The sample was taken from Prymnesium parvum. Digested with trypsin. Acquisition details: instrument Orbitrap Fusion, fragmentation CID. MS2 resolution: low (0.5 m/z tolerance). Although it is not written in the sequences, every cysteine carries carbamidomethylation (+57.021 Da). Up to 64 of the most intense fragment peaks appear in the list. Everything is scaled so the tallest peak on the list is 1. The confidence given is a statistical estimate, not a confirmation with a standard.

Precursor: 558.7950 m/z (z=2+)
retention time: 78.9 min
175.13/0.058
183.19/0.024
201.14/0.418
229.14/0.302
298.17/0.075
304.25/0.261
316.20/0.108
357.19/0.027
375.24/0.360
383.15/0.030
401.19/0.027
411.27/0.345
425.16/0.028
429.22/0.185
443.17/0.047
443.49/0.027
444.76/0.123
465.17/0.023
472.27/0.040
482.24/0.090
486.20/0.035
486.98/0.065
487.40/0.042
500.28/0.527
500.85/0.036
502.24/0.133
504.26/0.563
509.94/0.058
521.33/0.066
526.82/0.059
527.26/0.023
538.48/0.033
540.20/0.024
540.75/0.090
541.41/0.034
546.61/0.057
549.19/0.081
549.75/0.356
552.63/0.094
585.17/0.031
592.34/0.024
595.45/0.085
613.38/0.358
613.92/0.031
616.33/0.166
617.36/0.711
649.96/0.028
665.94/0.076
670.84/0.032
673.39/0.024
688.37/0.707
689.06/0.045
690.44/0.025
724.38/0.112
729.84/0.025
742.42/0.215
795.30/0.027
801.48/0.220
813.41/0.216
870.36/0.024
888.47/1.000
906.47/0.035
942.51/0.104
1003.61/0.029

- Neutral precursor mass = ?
  The neutral mass is 1115.575 Da, from (m/z − 1.00728) × 2.

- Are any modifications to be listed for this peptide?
  None to report.

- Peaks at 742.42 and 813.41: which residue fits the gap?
  A gap of 70.99 fits alanine (A), residue mass 71.04.

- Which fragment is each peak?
  175.13  y1
304.25  y2
375.24  y3
504.26  y4
617.36  y5
688.37  y6
801.48  y7
888.47  y8
444.76  y8²⁺
229.14  b2
316.20  b3
429.22  b4
500.28  b5
613.38  b6
742.42  b7
813.41  b8
942.51  b9
357.19  y3-H2O
486.20  y4-H2O
298.17  b3-H2O
411.27  b4-H2O
482.24  b5-H2O
595.45  b6-H2O
724.38  b7-H2O
201.14  a2
472.27  a5
549.75  precursor-H2O²⁺

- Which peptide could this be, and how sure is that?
  DISLALEAER (almost certain)

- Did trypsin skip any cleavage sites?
  None.